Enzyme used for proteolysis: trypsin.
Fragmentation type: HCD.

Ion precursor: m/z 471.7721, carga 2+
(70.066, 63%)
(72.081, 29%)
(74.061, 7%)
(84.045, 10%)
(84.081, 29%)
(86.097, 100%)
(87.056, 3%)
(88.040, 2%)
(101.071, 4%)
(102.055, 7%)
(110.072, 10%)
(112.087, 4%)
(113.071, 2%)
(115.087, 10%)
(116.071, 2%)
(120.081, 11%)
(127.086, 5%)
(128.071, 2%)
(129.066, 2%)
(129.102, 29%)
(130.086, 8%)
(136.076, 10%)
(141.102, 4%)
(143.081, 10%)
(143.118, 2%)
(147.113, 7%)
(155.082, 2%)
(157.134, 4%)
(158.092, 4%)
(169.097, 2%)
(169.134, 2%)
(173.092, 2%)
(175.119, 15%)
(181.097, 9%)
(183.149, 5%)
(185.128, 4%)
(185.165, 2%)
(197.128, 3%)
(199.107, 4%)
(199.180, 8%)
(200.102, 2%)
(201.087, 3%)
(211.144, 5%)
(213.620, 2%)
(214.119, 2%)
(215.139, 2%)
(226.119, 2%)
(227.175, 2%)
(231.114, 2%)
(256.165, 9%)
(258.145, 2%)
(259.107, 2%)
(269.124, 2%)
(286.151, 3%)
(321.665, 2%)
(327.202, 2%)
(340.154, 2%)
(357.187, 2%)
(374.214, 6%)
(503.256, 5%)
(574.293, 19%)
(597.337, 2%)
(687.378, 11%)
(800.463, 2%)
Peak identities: 84.045 = E-H2O immonium | 86.097 = L/I immonium | 101.071 = Q immonium | 102.055 = E immonium | 112.087 = R-NH3 immonium | 115.087 = a2+ | 143.081 = b2+ | 158.092 = y1-NH3+ | 175.119 = y1+ | 256.165 = b3+ | 286.151 = y2-NH3+ | 357.187 = y3-NH3+ | 374.214 = y3+ | 503.256 = y4+ | 574.293 = y5+ | 687.378 = y6+ | 800.463 = y7+
Top hit: AALLAEAQR
Conf.: very strong, 99%
Mods: none
Theoretical neutral mass: 941.5294 Da
Error: +0.2 ppm
Bonds covered: 6 of 8
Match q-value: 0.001
Stretches of unproven order: A7-Q8